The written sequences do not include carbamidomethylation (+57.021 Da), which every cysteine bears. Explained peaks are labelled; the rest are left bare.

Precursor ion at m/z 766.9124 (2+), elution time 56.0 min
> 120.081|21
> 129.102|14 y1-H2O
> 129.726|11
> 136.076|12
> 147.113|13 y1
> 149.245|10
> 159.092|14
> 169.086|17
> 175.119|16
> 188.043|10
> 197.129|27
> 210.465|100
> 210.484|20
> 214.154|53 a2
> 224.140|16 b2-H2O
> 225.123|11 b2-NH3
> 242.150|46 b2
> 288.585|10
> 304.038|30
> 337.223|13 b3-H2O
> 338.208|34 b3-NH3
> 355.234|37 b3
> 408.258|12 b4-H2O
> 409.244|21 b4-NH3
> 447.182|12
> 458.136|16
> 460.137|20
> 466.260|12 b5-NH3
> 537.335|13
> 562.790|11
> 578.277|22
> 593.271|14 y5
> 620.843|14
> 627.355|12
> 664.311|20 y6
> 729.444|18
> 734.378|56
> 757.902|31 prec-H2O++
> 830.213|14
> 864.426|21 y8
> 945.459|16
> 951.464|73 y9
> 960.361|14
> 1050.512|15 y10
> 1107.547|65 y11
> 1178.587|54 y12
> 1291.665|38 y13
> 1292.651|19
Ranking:
- QLLAGVSSLATESEK | 0.99
Molecular formula: C65H113N17O25
Theoretical neutral mass: 1531.8094 Da
Bonds covered: 9 of 14
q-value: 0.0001
Protein match: AP2 domain transcription factor AP2X-7 (AP2X7, S8GDK2)
Location: 98-112
Species: Toxoplasma gondii

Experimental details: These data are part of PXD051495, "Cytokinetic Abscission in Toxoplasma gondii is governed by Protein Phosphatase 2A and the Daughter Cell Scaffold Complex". Sample from Toxoplasma gondii. Digestion was done with trypsin. Source instrument: Q Exactive HF.